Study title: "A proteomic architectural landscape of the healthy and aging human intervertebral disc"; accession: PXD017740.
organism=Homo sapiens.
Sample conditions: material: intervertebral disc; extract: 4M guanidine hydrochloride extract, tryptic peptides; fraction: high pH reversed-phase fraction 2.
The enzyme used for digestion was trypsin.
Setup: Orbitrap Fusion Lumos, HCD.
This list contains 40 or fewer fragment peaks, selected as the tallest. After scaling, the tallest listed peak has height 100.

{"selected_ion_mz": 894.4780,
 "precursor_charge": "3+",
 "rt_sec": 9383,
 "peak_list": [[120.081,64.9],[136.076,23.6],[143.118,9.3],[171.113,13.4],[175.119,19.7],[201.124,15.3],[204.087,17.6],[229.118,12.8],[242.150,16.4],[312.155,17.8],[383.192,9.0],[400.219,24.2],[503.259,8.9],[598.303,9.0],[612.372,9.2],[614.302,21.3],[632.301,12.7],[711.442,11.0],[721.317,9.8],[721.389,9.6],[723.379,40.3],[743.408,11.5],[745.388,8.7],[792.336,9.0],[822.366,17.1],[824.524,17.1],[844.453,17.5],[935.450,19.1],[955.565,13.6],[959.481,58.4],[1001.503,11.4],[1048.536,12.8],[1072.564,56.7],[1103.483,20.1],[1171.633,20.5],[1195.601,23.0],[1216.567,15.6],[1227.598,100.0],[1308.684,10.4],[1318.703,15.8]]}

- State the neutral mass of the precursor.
  That works out to 2680.412 Da: (m/z − 1.00728) × 3.

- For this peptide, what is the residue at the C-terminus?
  The residue is arginine (R).

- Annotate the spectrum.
  y1 +R at 175.119, y4 +EAQ at 503.259, y5 +E at 632.301, y6 +L at 745.388, y8 +QQ at 1001.503, y10 +PE at 1227.598, y10^2 at 614.302, b2 +DL at 229.118, b3 +K[+43.0058] at 400.219, b5 +IV at 612.372, b6 +V at 711.442, b7 +L at 824.524, b8 +M at 955.565, b3-NH3 at 383.192, a2 at 201.124

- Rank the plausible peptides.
  DLK[+43.0058]IVVLMLTGEVPEQQLEEAQR
Estimated probability: 85%
Also possible: anything else, probability 15%

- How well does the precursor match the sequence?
  The mass error is +0.6 ppm, as the calculated m/z is 894.4775.

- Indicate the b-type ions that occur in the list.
  b2, b3, b5, b6, b7 and b8.